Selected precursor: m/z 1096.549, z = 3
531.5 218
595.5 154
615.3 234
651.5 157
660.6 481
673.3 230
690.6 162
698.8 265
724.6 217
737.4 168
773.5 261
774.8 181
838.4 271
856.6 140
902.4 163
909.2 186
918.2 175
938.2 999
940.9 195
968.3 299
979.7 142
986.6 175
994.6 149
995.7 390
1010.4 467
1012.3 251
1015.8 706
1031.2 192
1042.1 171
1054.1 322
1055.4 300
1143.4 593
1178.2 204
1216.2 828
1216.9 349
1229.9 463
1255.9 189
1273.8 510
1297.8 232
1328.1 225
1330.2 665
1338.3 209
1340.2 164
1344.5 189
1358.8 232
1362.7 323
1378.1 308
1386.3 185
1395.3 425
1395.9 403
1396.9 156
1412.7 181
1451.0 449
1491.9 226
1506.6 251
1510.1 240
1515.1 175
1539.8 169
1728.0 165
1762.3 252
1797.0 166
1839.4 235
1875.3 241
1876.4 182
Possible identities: {"QLQELEDKQNADISAMQDTINKLENELR at M+1": "likely", "QLQELEDKQNADISAMQ[+0.9840]DTINKLENELR": "unlikely"}
Either deamidation, or the instrument picked a heavier isotope.
From protein: Neurofilament light polypeptide (NEFL, P02548)
Protein's organism: Bos taurus
Annotated peaks, assuming the first:
y4	531.5
y5 +E	660.6
y6 +L	773.5
y8 +NK	1015.8
y10 +TI	1229.9
y11^2 +D	673.3
y14^2 +AMQ	838.4
y15 +S	1762.3
y16 +I	1875.3
y16^2	938.2
y17^2 +D	995.7
y18^2 +A	1031.2
y21^2 +KQN	1216.2
y22^2 +D	1273.8
y23^2 +E	1338.3
b7	856.6
b11	1297.8
b12 +D	1412.7
b5-NH3	595.5
b6-NH3	724.6
b12-NH3	1395.9
b16-H2O	1797.0
b12-NH3 M+1	1396.9
y16 M+1	1876.4

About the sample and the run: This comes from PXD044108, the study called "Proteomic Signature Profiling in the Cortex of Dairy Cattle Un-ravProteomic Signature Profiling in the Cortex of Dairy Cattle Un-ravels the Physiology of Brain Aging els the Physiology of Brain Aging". Derived from Bos taurus. Sample conditions: material: brain cortex; health: healthy; treatment: adult (7-12 years). Protein cleavage by trypsin. Run on LTQ Orbitrap, fragmented with CID. Fragment tolerance: 0.5 m/z.